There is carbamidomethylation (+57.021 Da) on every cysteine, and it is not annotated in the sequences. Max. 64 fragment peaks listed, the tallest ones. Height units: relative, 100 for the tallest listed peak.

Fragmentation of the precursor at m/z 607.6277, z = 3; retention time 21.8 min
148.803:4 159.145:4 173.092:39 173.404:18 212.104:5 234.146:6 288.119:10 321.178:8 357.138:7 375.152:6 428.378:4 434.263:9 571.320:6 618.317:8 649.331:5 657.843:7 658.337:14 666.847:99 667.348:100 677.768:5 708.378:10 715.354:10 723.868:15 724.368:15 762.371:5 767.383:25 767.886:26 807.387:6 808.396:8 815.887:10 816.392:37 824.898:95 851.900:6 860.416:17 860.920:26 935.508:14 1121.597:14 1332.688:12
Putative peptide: TADSNPNWNLHHLSSK
Confidence: 99%
Calculated mass: 1819.8602 Da; Mass error: +0.6 ppm; Explained intensity: 92%; Protein's organism: Ferrimicrobium acidiphilum; Precursor neutral mass: 1819.861 Da; Order taken from the database: N9-L10, S15-K16
Peak annotations: b2 at 173.09 | int. NP at 212.10 | y2 at 234.15 | b3 at 288.12 | y3 at 321.18 | b4-H2O at 357.14 | b4 at 375.15 | y4 at 434.26 | y5 at 571.32 | y10++ at 618.32 | y11-H2O++ at 657.84 | y11-NH3++ at 658.34 | y11++ at 666.85 | y11++ 13C at 667.35 | y6 at 708.38 | y12-NH3++ at 715.35 | y12++ at 723.87 | y12++ 13C at 724.37 | int. PNWNLH at 762.37 | y13++ at 767.38 | y13++ 13C at 767.89 | y14-H2O++ at 815.89 | y14-NH3++ at 816.39 | y14++ at 824.90 | y15-NH3++ at 851.90 | y15++ at 860.42 | y15++ 13C at 860.92 | y8 at 935.51 | y9 at 1121.60 | y11 at 1332.69

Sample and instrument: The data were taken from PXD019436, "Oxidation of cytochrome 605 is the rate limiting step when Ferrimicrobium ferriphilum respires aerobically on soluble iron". The sample was obtained from Ferrimicrobium acidiphilum DSM 19497. Conditions of this sample: strain: DSM 19497; material: cells. enzyme=trypsin. Recorded with HCD fragmentation (instrument: Orbitrap Fusion).